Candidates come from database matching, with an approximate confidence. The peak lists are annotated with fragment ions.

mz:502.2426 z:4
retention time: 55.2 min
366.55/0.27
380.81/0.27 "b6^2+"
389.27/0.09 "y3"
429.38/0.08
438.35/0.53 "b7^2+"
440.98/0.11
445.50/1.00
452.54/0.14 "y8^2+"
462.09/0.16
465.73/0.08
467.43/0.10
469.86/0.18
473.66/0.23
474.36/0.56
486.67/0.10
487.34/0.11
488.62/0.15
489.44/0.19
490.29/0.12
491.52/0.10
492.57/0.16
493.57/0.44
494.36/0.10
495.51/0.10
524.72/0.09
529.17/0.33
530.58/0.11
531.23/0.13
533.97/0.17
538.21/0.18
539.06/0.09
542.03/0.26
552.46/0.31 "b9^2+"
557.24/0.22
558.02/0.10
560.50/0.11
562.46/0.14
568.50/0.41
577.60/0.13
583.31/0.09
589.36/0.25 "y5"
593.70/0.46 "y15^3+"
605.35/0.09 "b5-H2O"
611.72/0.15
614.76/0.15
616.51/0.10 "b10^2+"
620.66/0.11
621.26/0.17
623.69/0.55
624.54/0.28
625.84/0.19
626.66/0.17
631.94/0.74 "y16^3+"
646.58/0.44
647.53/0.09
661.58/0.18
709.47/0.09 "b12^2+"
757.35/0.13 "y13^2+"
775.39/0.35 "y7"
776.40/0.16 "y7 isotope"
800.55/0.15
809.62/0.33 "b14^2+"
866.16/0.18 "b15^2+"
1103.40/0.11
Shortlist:
1) (ac)-ADHQEHDEVKGESLLEK (very high, 99%)
Modified residues: acetylation on the N-terminus
Molecular formula: C84H132N24O33
Theoretical neutral mass: 2004.9389 Da
Error: +1.2 ppm
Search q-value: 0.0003
Neutral mass: 2004.941 Da
Stretches of unproven order: H3-Q4, E5-H6, E8-V9, G11-E12, S13-L14, E16-K17

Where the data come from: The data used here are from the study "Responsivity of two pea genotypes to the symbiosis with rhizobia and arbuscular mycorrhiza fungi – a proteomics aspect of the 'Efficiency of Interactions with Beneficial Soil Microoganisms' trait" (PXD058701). Derived from Lathyrus oleraceus. The study compares root proteome responses of a highly symbiotically responsive pea genotype (k-8274) and a low-responsive genotype (k-3358) grown in non-sterile soil. Plants were left uninoculated, given mineral nitrogen, inoculated with rhizobia, or co-inoculated with rhizobia and arbuscular mycorrhizal fungi, and roots were harvested after four weeks. This deposit holds only a subset of runs (control and rhizobia plus AMF). The peptides come from proteins digested with trypsin. The fragmentation method was CID, and the measurements were made on LTQ Orbitrap. Fragment masses are of low resolution, good to about 0.5 m/z.